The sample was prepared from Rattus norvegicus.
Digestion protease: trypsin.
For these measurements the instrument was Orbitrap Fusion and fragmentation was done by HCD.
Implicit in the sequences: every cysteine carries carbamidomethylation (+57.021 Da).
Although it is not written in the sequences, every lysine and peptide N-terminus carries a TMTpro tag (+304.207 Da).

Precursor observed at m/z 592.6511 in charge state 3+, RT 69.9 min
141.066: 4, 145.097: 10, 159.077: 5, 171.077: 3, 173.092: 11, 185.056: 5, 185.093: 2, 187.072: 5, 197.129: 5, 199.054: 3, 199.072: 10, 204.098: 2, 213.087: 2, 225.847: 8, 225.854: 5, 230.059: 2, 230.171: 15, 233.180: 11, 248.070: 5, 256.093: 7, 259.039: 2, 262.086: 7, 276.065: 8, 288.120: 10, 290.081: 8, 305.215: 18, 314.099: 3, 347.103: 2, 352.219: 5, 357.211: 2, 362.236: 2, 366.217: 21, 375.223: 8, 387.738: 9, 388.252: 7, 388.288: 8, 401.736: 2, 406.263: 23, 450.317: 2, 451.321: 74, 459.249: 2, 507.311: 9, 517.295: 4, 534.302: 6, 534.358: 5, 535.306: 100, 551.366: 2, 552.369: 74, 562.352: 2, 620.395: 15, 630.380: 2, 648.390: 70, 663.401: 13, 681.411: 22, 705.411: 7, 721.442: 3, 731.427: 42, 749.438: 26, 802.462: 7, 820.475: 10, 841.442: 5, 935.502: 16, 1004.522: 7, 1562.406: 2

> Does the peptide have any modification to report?
Nope.

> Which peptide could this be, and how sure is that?
  TELTADCETK, confident

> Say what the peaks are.
145.097 = internal TA-CO | 159.077 = internal AD-CO | 173.092 = internal TA | 187.072 = internal AD | 248.070 = internal DC-CO | 262.086 = internal CE-CO | 276.065 = internal DC | 288.120 = internal TAD | 290.081 = internal CE | 305.215 = cleaved tag | 347.103 = internal ADC | 406.263 = b1 | 451.321 = y1 | 507.311 = a2 | 517.295 = b2-H2O | 534.358 = y2-H2O | 535.306 = b2 | 552.369 = y2 | 620.395 = a3 | 630.380 = b3-H2O | 648.390 = b3 | 663.401 = y3-H2O | 681.411 = y3 | 721.442 = a4 | 731.427 = b4-H2O | 749.438 = b4 | 802.462 = b5-H2O | 820.475 = b5 | 841.442 = y4 | 935.502 = b6